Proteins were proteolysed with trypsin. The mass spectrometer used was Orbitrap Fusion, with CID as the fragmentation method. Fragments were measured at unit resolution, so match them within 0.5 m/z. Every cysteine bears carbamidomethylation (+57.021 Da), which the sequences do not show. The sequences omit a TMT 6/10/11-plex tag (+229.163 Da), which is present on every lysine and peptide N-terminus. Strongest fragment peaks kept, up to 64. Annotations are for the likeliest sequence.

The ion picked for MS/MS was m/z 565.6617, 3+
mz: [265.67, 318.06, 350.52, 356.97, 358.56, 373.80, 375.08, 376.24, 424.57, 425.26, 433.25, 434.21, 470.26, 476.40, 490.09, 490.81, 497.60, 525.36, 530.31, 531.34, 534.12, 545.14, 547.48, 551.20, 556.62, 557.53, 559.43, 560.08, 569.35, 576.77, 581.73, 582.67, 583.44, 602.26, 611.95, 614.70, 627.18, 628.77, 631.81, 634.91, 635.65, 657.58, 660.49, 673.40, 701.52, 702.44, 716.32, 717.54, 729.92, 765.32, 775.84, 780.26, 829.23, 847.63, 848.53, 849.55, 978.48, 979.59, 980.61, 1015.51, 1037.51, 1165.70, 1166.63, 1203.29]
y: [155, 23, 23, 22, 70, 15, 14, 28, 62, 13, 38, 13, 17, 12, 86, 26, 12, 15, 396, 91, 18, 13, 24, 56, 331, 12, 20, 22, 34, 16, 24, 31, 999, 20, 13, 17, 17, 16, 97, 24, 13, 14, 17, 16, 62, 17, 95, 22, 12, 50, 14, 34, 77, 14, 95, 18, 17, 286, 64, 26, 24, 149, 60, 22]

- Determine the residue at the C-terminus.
  Residue: lysine (K).

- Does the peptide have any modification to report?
  None to report.

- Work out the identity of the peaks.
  {"y1": 376.24, "y2": 433.25, "y3": 530.31, "y3^2": 265.67, "y4": 716.32, "y7^2": 547.48, "b5": 701.52, "b6": 848.53, "b7": 979.59, "b7^2": 490.09, "b8": 1165.70, "b8^2": 583.44, "b9^2": 631.81, "y2 isotope": 434.21, "b5 isotope": 702.44, "b6 isotope": 849.55, "b7 isotope": 980.61, "b8 isotope": 1166.63}

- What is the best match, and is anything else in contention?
  1. SLTAVFMWPGK [very strong, 99%]

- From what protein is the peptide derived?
  Equilibrative nucleoside transporter 1 (SLC29A1, Q99808), residues 346 to 356.